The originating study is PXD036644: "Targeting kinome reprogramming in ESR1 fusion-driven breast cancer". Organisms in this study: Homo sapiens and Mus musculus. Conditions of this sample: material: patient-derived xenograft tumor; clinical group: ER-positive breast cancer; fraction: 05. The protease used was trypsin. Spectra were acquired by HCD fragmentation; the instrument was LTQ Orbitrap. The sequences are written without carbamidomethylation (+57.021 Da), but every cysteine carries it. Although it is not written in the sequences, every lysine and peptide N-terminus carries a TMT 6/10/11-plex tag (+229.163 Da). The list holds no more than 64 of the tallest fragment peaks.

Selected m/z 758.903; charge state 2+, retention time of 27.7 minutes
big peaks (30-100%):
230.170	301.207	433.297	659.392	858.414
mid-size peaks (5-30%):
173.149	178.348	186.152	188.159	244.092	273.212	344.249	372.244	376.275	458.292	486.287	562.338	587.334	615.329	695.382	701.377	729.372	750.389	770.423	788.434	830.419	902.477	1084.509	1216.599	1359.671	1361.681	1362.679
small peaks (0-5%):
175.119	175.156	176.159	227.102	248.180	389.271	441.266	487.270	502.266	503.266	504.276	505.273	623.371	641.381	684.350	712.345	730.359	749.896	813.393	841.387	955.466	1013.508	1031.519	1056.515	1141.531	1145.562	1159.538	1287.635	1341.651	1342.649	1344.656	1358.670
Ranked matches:
1. AANENEPEGK 0.99
Formula: C58[13C]8H107N15[15N]2O23
Calculated monoisotopic mass: 1515.7935 Da
Protein match: Disks large-associated protein 5 (DLGAP5, Q15398)
Protein positions: 232-241
Species: Homo sapiens
Ions assigned:
376.275 y1 +K
433.297 y2 +G
562.338 y3 +E
659.392 y4 +P
788.434 y5 +E
902.477 y6 +N
1031.519 y7 +E
1145.562 y8 +N
1216.599 y9 +A
301.207 b1 +A
372.244 b2 +A
486.287 b3 +N
615.329 b4 +E
729.372 b5 +N
858.414 b6 +E
955.466 b7 +P
1084.509 b8 +E
1141.531 b9 +G
641.381 y4-H2O
770.423 y5-H2O
1013.508 y7-H2O
712.345 b5-NH3
841.387 b6-NH3
273.212 a1
344.249 a2
458.292 a3
587.334 a4
701.377 a5
830.419 a6
1056.515 a8
749.896 parent-H2O++
750.389 parent-NH3++
227.102 internal EP
244.092 internal NE
230.170 intact tag